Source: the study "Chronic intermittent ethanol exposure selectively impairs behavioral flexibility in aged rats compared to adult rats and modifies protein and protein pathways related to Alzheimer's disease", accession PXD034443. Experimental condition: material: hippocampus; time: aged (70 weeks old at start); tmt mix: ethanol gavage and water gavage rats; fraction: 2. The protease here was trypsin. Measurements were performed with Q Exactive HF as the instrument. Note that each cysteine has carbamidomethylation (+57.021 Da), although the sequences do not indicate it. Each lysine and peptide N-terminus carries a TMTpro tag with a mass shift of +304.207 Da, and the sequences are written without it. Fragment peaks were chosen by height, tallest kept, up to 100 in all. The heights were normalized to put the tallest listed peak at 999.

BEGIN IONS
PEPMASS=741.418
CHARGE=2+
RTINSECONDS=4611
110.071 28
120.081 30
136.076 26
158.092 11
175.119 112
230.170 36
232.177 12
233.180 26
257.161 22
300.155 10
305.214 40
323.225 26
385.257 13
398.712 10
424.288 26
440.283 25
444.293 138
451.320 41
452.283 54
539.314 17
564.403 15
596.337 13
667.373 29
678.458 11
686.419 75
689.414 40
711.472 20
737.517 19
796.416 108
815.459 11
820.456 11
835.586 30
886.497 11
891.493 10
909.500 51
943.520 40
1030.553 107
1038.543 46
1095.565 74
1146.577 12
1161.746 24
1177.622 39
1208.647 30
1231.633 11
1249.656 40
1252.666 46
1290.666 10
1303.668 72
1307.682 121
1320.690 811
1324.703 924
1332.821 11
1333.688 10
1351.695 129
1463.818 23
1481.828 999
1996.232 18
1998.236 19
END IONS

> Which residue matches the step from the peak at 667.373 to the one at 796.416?
The observed gap, 129.043, agrees with the residue mass of glutamate (E), 129.043.

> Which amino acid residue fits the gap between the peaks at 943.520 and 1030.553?
The observed gap, 87.033, agrees with the residue mass of serine (S), 87.032.

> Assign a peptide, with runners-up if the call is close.
1) FSGAELEGLVR [99%]

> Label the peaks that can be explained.
precursor (1481.828), y4 (444.293), y1 (175.119), b5 (796.416), y10 (1030.553), y6 (686.419), b8 (1095.565), b1 (452.283), b6 (909.500), b7 (1038.543), y9 (943.520), whole tag (305.214), b9 (1208.647), imm F (120.081), b4 (667.373), a1 (424.288), y2-NH3 (257.161), b2 (539.314), b3 (596.337), y1-NH3 (158.092), y7 (815.459), y8 (886.497), internal LEG (300.155), b6-H2O (891.493)